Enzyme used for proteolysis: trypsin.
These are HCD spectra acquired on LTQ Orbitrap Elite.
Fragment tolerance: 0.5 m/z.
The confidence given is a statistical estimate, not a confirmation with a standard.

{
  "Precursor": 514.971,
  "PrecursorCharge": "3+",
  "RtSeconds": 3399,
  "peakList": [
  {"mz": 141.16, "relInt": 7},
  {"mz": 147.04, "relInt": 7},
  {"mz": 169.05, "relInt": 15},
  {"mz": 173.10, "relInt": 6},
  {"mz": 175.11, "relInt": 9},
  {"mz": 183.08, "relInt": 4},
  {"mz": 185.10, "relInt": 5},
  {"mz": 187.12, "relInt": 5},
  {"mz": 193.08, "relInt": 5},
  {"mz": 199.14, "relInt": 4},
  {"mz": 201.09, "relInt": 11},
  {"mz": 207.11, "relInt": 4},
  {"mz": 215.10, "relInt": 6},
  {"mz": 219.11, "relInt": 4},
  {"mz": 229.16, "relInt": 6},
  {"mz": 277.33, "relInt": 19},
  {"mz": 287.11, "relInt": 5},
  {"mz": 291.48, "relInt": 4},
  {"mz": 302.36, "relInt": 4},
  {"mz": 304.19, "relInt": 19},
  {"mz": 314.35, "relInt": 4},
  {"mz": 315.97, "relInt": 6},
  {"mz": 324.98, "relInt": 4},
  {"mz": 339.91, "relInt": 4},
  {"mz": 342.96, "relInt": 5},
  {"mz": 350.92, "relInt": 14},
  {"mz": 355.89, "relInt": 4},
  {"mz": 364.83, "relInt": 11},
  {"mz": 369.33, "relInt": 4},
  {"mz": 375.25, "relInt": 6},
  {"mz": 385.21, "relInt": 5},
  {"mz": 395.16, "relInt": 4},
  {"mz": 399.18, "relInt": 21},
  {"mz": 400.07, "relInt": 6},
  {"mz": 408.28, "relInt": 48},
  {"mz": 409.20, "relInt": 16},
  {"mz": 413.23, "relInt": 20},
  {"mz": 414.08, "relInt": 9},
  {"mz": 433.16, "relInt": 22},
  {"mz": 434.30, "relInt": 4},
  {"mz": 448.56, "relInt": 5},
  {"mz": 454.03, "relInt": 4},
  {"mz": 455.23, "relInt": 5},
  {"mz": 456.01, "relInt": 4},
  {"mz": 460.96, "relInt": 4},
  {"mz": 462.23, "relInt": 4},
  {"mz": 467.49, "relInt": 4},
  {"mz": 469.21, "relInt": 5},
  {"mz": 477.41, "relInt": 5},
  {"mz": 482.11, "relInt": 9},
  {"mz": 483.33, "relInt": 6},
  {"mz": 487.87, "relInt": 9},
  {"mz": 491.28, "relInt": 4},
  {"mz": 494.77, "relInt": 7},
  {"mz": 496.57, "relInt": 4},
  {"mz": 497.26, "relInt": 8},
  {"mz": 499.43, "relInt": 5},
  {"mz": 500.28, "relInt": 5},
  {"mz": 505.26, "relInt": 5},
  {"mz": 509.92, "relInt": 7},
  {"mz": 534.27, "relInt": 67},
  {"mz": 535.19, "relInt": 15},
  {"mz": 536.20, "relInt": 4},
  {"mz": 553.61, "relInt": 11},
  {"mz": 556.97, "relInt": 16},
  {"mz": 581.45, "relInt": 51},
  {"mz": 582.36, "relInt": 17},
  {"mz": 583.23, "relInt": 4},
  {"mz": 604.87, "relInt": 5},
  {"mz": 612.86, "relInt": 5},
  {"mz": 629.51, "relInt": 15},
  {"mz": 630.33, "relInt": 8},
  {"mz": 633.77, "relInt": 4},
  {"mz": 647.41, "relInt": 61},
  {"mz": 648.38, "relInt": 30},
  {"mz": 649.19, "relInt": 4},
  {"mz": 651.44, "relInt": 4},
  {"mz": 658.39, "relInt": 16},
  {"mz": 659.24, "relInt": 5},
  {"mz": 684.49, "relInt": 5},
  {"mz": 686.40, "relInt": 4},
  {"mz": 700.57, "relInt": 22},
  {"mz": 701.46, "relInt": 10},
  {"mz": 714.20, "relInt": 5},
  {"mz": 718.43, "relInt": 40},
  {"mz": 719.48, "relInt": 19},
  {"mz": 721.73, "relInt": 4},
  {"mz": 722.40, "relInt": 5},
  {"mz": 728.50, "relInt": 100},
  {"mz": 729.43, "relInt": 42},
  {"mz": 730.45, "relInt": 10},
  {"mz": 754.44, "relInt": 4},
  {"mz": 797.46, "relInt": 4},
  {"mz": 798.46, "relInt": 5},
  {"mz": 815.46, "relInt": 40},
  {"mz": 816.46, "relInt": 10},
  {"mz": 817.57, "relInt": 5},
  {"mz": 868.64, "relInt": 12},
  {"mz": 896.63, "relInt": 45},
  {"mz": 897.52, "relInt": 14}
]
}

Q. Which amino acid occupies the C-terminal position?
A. R = arginine.

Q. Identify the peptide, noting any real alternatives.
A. VLRLVFPALTEER
P(correct): 0.99
Alternatives: none

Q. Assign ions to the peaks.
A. 175.11 = y1, 304.19 = y2, 350.92 = y6-H2O++, 364.83 = b6++, 369.33 = b3, 408.28 = y7++, 413.23 = b7++, 433.16 = y3, 434.30 = y3 M+1, 482.11 = y8++ or y12+++, 534.27 = y4, 535.19 = y4 M+1, 581.45 = b5, 582.36 = b5 M+1, 647.41 = y5, 648.38 = y5 M+1, 718.43 = y6, 719.48 = y6 M+1, 722.40 = y12++, 728.50 = b6, 729.43 = b6 M+1, 815.46 = y7, 816.46 = y7 M+1, 896.63 = b8, 897.52 = b8 M+1

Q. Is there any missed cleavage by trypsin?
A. Uncut after R3; total 1.

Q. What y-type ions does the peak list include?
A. y1, y2, y3, y4, y5, y6, y7 and y12.

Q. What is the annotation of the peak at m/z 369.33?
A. Ion: b3. m/z: 369.33. Corresponds to the first 3 residues (VLR), charge 1+.

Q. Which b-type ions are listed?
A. b3, b5, b6, b7 and b8.